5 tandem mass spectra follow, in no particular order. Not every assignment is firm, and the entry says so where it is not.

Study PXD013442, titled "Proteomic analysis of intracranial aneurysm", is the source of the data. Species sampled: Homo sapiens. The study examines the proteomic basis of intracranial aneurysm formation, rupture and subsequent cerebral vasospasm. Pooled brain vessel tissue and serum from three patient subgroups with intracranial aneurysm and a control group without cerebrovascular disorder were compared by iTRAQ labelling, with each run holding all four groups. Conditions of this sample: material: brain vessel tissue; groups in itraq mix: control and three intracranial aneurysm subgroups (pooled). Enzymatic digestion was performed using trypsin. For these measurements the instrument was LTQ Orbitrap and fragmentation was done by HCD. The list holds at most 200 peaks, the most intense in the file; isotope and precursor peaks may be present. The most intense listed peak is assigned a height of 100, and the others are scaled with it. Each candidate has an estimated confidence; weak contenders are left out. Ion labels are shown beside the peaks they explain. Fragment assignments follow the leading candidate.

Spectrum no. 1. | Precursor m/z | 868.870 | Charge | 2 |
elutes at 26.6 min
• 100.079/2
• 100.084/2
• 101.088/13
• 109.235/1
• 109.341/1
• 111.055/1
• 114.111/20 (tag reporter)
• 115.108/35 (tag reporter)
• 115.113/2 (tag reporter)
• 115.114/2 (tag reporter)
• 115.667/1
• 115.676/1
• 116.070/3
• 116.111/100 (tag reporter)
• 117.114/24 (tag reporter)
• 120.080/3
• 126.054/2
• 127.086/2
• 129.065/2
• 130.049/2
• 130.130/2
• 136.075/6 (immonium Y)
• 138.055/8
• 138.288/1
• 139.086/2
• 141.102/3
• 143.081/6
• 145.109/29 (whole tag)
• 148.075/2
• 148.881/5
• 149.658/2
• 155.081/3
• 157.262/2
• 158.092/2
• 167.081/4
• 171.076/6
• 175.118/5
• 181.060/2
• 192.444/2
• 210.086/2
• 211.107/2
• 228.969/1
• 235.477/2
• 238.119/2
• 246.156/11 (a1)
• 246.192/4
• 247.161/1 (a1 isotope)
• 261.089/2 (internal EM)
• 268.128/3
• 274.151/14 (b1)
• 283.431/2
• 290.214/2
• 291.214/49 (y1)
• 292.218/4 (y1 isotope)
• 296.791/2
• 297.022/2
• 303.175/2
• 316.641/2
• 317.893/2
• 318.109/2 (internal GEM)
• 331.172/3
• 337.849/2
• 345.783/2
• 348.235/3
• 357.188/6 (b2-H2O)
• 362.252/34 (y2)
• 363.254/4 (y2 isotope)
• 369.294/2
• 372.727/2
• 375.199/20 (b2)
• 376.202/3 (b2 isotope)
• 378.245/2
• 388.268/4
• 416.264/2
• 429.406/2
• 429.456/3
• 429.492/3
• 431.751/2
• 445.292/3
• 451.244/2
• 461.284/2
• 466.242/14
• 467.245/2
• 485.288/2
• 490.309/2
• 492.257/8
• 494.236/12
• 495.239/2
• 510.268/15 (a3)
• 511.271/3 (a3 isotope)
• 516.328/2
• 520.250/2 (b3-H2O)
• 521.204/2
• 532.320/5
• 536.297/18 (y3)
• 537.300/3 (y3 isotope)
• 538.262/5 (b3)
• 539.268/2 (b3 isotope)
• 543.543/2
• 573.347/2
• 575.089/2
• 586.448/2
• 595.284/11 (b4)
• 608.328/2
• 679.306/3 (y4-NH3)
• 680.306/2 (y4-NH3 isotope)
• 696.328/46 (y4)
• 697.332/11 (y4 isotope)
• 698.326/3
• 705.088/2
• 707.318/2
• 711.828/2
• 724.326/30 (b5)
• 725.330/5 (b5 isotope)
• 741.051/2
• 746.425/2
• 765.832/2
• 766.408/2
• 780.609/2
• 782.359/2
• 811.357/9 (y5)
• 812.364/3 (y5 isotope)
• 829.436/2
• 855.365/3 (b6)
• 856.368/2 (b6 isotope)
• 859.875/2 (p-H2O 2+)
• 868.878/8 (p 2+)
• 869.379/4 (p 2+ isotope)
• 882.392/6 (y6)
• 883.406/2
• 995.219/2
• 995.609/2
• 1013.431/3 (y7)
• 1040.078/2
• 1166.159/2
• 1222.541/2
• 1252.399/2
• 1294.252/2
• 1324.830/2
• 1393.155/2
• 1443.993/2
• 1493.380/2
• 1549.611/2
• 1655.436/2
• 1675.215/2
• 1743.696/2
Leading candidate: (itraq4)-ETYGEMADC(cam)C(pam)AK(itraq4)
Conf.: 0.90
Other possibilities: none
Chemical formula: C65[13C]6H113N17[15N]2O25S3; Explained intensity: 68%; From protein: Albumin (ALB, P02768)

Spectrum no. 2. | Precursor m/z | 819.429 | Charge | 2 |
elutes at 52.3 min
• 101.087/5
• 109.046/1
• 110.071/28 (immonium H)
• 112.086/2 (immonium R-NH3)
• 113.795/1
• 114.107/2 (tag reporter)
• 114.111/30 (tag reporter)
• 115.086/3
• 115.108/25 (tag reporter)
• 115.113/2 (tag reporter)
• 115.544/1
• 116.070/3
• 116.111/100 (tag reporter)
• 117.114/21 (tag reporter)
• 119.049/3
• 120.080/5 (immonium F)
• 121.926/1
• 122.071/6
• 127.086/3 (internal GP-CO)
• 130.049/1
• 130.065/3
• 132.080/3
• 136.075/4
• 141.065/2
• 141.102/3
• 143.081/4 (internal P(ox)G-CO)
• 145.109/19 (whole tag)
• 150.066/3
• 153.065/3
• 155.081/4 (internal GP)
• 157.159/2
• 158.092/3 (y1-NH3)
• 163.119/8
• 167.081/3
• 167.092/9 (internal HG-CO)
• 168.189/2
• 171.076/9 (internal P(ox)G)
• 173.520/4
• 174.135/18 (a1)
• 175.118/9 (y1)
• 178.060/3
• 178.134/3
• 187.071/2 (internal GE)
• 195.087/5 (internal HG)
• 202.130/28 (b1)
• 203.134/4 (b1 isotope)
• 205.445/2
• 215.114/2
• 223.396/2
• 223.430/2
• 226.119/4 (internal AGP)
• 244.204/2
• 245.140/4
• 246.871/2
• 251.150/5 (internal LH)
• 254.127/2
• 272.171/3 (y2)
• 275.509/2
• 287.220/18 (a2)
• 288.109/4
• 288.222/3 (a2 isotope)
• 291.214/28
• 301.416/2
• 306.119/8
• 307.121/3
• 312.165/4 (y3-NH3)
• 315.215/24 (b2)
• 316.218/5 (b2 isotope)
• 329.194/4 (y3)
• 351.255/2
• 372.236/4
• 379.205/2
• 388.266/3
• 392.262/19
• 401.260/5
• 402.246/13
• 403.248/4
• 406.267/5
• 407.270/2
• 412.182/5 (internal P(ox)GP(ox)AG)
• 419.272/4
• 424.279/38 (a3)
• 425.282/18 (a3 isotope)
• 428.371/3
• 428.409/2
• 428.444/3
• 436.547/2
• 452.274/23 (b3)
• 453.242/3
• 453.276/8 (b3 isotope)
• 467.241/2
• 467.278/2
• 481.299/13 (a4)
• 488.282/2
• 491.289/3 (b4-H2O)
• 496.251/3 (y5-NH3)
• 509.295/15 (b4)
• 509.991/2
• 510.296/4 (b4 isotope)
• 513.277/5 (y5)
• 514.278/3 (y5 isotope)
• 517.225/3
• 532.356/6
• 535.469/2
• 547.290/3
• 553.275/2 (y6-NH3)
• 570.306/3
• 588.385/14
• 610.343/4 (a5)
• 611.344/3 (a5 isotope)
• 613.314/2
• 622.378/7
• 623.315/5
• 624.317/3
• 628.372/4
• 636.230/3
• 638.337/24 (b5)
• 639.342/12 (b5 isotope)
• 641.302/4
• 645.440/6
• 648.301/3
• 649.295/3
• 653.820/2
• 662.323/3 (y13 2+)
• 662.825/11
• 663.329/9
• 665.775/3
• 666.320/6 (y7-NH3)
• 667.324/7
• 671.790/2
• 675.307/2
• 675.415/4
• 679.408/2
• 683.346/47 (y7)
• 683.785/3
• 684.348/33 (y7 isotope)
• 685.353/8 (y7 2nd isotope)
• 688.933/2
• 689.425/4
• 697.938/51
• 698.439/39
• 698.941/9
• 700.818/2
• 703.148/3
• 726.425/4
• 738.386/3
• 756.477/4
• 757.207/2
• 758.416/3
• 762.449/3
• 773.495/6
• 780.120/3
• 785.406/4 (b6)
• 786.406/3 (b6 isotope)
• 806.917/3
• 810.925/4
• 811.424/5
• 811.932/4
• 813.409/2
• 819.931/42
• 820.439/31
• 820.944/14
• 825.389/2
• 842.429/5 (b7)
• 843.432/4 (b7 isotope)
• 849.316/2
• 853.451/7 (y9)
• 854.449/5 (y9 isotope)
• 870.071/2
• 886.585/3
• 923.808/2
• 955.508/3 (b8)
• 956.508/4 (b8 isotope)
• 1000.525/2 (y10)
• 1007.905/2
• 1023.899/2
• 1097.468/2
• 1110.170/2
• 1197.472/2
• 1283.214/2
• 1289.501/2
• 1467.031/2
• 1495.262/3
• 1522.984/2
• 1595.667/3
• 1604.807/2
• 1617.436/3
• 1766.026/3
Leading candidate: (itraq4)-GLHGEFGLP(ox)GP(ox)AGPR
Conf.: 0.75
Other possibilities: none

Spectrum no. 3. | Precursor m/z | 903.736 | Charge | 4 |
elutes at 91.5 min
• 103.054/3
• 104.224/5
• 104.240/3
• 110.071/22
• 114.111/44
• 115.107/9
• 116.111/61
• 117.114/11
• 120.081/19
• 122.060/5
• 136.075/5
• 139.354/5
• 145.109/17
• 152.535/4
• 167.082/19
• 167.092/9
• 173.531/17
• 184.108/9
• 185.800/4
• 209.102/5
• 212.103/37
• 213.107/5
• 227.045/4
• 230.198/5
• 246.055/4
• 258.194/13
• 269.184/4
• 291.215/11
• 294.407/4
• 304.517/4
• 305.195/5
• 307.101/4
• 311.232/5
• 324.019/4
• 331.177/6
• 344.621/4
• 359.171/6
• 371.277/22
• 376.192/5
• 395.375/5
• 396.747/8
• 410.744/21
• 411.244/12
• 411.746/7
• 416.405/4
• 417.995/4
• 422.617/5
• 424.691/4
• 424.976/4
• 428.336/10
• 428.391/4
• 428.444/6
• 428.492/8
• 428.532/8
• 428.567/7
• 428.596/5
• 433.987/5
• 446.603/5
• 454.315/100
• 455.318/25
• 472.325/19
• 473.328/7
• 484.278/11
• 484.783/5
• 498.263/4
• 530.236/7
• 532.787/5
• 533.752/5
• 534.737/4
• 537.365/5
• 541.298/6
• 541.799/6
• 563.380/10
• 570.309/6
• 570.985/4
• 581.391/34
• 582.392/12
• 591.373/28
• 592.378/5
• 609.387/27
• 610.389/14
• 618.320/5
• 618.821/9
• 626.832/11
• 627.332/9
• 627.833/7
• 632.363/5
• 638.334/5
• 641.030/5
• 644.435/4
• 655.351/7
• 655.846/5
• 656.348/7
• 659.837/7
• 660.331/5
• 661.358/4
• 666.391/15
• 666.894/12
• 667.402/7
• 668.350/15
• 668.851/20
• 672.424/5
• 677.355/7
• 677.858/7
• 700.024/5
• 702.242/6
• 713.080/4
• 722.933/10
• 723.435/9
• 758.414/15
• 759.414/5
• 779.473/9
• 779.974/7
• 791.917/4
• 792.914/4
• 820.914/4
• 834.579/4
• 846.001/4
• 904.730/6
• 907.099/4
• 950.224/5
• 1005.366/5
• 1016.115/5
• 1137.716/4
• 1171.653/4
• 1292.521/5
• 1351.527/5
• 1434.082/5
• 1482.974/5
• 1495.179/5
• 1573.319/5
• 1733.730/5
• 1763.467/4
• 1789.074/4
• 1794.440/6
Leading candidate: none found

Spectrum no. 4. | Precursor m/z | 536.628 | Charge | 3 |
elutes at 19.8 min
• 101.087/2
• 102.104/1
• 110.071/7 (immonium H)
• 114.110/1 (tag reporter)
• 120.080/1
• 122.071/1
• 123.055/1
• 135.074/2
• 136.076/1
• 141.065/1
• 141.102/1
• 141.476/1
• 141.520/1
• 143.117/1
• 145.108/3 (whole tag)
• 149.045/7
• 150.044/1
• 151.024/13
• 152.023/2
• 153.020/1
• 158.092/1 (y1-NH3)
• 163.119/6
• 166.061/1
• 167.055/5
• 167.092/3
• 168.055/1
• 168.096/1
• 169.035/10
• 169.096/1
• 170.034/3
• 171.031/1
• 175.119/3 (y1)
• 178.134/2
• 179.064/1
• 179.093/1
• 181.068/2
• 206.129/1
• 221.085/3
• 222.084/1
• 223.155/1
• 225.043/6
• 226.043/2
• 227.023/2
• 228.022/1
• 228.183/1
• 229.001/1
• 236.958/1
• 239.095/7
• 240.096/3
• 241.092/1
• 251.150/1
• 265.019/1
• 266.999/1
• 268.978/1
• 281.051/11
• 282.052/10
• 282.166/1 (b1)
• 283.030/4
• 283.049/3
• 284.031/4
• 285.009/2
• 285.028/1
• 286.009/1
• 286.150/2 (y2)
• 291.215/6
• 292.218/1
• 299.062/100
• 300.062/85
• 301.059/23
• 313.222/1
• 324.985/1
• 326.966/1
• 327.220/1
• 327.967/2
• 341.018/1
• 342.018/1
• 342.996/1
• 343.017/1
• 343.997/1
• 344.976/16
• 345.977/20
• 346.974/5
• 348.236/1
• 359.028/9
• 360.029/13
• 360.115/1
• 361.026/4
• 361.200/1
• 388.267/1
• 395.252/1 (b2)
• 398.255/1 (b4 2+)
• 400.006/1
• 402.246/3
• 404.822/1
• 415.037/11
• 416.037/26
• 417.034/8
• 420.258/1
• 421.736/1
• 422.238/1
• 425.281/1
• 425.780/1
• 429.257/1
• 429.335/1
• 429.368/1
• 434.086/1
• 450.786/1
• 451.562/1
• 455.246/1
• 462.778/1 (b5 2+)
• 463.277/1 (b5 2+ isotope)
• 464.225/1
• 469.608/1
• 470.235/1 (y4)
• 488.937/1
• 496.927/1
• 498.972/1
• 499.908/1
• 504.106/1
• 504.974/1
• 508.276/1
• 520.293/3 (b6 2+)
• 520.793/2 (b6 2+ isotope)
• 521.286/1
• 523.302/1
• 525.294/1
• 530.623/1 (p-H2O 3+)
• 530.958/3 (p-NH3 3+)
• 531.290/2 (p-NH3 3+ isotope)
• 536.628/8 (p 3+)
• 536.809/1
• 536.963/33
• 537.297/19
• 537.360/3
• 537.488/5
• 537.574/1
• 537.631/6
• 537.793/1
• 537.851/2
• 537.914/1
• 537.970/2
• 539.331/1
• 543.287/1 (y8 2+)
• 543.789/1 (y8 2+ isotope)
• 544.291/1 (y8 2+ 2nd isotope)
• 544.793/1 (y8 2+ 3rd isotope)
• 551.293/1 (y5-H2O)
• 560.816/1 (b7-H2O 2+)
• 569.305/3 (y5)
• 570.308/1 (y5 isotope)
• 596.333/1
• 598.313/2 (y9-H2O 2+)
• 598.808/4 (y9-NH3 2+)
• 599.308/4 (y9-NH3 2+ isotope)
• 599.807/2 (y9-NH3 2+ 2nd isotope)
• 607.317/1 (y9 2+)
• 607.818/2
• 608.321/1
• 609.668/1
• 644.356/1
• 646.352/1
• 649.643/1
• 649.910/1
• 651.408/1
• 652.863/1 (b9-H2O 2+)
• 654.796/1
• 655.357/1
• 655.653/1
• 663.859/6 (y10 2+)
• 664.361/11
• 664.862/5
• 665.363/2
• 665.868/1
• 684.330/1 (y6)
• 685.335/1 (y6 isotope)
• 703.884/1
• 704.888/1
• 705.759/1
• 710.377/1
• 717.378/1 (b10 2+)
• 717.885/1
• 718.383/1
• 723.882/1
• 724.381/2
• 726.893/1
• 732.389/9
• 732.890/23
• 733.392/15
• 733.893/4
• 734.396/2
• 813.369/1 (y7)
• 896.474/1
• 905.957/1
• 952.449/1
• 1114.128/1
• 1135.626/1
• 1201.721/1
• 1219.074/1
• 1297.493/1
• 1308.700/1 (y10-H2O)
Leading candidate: (itraq4)-HIQK(itraq4)EDVPSE(-h2o)R
Conf.: 0.35
Other possibilities: none

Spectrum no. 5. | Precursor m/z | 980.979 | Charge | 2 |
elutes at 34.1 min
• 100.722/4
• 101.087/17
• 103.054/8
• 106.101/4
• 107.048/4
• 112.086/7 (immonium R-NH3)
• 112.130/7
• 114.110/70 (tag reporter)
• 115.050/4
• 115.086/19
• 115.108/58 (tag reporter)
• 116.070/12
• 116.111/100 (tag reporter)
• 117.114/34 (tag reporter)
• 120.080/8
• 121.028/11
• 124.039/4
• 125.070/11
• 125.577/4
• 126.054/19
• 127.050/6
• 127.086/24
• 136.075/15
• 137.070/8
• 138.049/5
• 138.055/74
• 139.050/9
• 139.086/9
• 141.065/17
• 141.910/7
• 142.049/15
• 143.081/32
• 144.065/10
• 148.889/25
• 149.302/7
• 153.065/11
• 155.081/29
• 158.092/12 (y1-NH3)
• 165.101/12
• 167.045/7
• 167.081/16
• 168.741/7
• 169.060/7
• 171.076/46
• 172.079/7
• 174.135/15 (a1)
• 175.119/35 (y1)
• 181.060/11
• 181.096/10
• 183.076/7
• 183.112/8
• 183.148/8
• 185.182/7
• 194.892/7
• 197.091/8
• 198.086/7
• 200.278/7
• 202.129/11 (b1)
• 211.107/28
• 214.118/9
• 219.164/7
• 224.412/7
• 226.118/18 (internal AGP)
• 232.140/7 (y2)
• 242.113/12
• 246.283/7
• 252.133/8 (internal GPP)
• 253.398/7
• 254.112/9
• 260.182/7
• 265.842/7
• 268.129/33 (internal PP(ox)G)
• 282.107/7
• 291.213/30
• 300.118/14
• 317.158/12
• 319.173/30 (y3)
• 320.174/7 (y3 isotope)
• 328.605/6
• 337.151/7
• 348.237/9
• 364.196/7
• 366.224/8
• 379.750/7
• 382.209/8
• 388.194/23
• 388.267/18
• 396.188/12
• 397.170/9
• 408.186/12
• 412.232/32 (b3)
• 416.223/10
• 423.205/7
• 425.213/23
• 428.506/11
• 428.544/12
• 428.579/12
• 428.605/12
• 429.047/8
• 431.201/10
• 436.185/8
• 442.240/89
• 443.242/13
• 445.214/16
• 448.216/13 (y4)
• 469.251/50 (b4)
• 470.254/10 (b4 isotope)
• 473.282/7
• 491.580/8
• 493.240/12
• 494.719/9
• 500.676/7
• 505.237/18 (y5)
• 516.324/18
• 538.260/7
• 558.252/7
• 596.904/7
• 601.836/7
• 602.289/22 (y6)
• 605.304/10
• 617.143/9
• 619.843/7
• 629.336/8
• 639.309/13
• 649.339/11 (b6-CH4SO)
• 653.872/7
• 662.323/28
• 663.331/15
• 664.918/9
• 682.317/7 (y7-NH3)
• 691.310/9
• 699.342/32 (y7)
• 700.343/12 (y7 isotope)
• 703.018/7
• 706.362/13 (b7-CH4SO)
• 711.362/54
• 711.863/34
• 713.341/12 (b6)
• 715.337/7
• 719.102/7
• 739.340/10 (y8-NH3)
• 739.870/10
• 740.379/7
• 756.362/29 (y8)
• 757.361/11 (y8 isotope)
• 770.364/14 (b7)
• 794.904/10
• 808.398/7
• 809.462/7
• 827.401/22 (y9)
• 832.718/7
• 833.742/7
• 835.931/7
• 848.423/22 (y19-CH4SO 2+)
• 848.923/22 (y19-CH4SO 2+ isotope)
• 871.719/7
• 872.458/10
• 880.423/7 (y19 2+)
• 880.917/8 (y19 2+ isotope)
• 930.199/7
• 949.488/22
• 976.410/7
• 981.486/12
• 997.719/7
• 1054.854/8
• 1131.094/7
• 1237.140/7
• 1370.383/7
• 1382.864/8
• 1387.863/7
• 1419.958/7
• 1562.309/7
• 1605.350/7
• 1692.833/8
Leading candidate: (itraq4)-GPP(ox)GPM(ox)GPPGLAGPPGESGR
Conf.: 0.55
Other possibilities: (itraq4)-GPP(ox)GP(ox)MGPPGLAGPPGESGR (0.20)
The doubt is over which residue is modified.